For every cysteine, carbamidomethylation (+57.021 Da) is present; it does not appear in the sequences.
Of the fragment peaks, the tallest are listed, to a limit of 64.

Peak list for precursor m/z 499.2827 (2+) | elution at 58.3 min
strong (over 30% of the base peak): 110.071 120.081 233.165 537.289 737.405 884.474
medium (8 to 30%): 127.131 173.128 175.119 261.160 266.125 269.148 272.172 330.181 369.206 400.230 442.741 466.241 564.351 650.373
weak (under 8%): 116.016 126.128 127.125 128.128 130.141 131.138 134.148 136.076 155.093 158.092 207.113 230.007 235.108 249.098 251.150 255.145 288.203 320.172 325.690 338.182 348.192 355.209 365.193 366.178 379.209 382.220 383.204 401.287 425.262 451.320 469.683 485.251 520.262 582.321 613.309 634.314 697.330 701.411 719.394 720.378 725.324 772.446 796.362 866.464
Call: IFSIHQPR
How sure: near certain
Molecular formula: C46H72N14O11
Calculated monoisotopic mass: 996.5505 Da
Error: +0.3 ppm
Explained intensity: 81%
Backbone bonds with an ion: 7 of 7
Protein match: Broad substrate specificity ATP-binding cassette transporter ABCG2 (Abcg2, Q7TMS5)
Organism: Mus musculus
Matched peaks: 175.119 -> y1, 272.172 -> y2, 400.230 -> y3, 537.289 -> y4, 269.148 -> y4 2+, 650.373 -> y5, 325.690 -> y5 2+, 737.405 -> y6, 369.206 -> y6 2+, 884.474 -> y7, 442.741 -> y7 2+, 261.160 -> b2, 348.192 -> b3, 158.092 -> y1-NH3, 255.145 -> y2-NH3, 382.220 -> y3-H2O, 383.204 -> y3-NH3, 520.262 -> y4-NH3, 719.394 -> y6-H2O, 720.378 -> y6-NH3, 866.464 -> y7-H2O, 330.181 -> b3-H2O, 233.165 -> a2, 207.113 -> int(FS-CO), 235.108 -> int(FS), 251.150 -> int(IH), 266.125 -> int(HQ), 320.172 -> int(SIH-H2O), 338.182 -> int(SIH), 379.209 -> int(IHQ), 466.241 -> int(SIHQ), 485.251 -> int(FSIH), 110.071 -> imm H, 120.081 -> imm F

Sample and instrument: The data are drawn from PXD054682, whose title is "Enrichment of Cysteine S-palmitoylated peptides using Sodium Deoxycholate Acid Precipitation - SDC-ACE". Organisms in this study: Acyrthosiphon pisum and Mus musculus. Sample conditions: material: tissue membrane protein fraction (pooled TMT mix of six tissues); tmt channels: kidney, heart, brain, liver, brown adipose tissue, white adipose tissue (2 replicates each), tissue mixture; extract: SDC-ACE enriched de-palmitoylated peptides; method: TMTpro labelling, high pH RP fractionation, Orbitrap Exploris 480, HCD; fraction: high pH fraction 03. The digest was prepared with trypsin. The technique used to fragment the peptides was HCD.